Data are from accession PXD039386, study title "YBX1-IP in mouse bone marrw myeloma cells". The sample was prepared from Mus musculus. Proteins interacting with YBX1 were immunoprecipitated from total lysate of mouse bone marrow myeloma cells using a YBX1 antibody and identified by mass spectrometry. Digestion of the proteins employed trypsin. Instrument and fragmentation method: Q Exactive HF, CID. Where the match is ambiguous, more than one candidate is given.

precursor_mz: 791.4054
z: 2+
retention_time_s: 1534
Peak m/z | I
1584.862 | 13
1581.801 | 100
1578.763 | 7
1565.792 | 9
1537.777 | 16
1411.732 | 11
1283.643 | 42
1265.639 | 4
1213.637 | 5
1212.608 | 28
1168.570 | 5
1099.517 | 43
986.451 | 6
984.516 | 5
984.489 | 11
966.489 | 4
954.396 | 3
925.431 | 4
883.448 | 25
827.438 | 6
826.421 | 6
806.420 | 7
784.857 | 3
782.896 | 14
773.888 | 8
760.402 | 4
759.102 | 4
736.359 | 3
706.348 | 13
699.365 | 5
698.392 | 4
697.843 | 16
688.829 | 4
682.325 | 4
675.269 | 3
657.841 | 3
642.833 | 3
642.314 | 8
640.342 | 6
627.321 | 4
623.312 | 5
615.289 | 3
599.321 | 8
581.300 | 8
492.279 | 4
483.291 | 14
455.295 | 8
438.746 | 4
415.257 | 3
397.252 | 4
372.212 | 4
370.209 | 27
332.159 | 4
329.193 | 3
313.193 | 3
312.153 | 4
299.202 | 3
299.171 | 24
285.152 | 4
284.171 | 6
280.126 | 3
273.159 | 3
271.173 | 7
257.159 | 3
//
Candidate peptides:
#1 (cam)-LQALDTGWNELHK [0.85]
Chemical formula: C70H108N20O22
Monoisotopic mass: 1580.7947 Da
Precursor mass error: +1.0 ppm
Explained intensity: 69%
Cleavages seen: 10 of 12
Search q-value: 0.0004
Protein match: Spectrin beta chain, non-erythrocytic 1 (Sptbn1, Q62261)
Taxon: Mus musculus
Observed mass: 1580.796 Da
Residues whose order the peaks leave open: N9-E10, H12-K13
What each peak is: y2 284.171 | y3 397.252 | y5 640.342 | y6 826.421 | y7 883.448 | y8 984.489 | y9 1099.517 | y10 1212.608 | y11 1283.643 | y11 2+ 642.314 | y12 2+ 706.348 | b2 299.171 | b3 370.209 | b4 483.291 | b6 699.365 | y5-NH3 623.312 | y8-H2O 966.489 | y11-H2O 1265.639 | y12-NH3 2+ 697.843 | b5-NH3 581.300 | b8-NH3 925.431 | a2 271.173 | a4 455.295 | precursor-NH3 2+ 782.896 | precursor 1581.801